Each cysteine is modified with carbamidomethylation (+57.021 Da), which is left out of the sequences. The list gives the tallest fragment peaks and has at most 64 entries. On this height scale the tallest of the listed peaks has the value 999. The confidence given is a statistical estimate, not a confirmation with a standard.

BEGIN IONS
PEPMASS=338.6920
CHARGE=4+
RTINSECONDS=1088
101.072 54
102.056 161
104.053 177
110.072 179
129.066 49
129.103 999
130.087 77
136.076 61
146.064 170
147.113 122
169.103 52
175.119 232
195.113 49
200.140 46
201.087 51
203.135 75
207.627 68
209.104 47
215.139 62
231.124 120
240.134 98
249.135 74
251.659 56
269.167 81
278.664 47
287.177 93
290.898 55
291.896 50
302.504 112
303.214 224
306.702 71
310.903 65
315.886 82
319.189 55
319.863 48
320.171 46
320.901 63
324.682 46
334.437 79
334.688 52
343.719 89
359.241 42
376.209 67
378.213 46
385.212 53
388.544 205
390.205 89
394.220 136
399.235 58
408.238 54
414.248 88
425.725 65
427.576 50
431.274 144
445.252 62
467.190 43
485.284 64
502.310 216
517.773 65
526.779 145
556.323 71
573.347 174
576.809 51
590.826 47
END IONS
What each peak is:
imm Q	101.072
imm E	102.056
imm H	110.072
b3^2	169.103
y1	175.119
b2	200.140
y3-NH3^2	207.627
y4^2	251.659
y5-NH3^2	278.664
y5^2	287.177
y2	303.214
b3-H2O	319.189
b3-NH3	320.171
p-NH3^4	334.437
p-NH3^4 13C	334.688
y6^2	343.719
b7^2	390.205
y7-H2O^2	399.235
b4	408.238
y3-NH3	414.248
b8^2	425.725
y11^3	427.576
y3	431.274
int HAEE	467.190
y4-NH3	485.284
y4	502.310
y5-NH3	556.323
y5	573.347
y10^2	576.809
Assignment: AKHAEELAAQKR
Confidence in the match: 0.99
Modified residues: none | Formula: C57H98N20O18 | Monoisotopic mass: 1350.7368 Da | Intensity explained: 42% | Backbone bonds with an ion: 10 of 11 | Protein: Cyclin-T1 (CCNT1, O60563) | Location: 394-405 | Residues the ladder does not order: none

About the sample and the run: Derived from Homo sapiens. Proteins were digested with trypsin. How were the ions fragmented? By HCD.